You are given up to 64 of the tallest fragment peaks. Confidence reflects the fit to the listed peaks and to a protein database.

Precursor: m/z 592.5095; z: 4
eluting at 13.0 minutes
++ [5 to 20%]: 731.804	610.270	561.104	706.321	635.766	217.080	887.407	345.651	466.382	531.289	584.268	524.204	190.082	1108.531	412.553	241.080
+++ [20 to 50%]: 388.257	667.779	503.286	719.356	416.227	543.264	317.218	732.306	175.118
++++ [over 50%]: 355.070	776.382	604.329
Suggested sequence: (cam)-KDQGGYTM(ox)HQDQEGDTDAGLK
Reliability: 30%
Also possible: KD(cam)QGGYTM(ox)HQDQEGDTDAGLK 20%; K(cam)DQGGYTM(ox)HQDQEGDTDAGLK 15%; anything else 35%
Neutral mass: 2366.009 Da
Annotation under the best match:
| m/z | ion |
|---|---|
| 317.218 | y3+ |
| 388.257 | y4+ |
| 503.286 | y5+ |
| 604.329 | y6+ |
| 610.270 | b10++ |
| 667.779 | b11++ |
| 706.321 | b6+ |
| 719.356 | y7+ |
| 731.804 | b12++ |
| 732.306 | b12++ 13C |
| 776.382 | y8+ |
| 887.407 | y9-H2O+ |

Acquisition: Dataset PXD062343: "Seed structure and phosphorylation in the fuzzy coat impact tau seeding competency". Species of origin: Homo sapiens. The sample: treatment: SAPK4 (MAPK13) kinase. Digestion: trypsin. Measured on Orbitrap Exploris 480 (HCD).